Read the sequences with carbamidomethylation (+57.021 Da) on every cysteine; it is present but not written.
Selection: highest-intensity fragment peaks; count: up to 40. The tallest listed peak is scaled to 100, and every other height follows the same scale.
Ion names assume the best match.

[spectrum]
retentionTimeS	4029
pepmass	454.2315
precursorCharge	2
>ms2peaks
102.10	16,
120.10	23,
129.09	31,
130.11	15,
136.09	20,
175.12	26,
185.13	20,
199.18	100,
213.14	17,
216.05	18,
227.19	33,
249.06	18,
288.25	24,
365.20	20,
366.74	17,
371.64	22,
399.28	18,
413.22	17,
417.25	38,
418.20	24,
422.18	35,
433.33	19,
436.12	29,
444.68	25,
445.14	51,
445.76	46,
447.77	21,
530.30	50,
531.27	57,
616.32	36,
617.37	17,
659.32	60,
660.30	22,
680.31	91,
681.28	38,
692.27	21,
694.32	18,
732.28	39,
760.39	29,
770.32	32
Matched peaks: y1 +R at 175.12; y2 +L at 288.25; y3 +E at 417.25; y4 +L at 530.30; y5 +E at 659.32; y6 +T at 760.39; b2 +M(+15.99)T at 249.06; y3-H2O at 399.28; a1 at 120.10; precursor-H2O++ at 445.14; y5 iso1 at 660.30
Candidate: M(+15.99)TELELR
Estimated confidence: firm
Other contenders: none found
Calculated monoisotopic mass: 906.4481 Da
Share of listed intensity explained: 29%
Bonds covered: 6 of 6
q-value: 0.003
Protein: LEK1 (Cenpf, Q155P7)
Species: Mus musculus
Stretches of unproven order: none

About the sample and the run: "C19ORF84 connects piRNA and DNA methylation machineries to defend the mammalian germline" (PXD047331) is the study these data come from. The material is from Mus musculus. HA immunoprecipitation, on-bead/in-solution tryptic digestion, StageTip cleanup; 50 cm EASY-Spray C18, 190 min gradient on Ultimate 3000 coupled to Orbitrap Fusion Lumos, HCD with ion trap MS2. Cleaved with trypsin. Tandem mass spectra were obtained on Orbitrap Fusion Lumos by means of HCD fragmentation. MS2 resolution: low (0.5 m/z tolerance).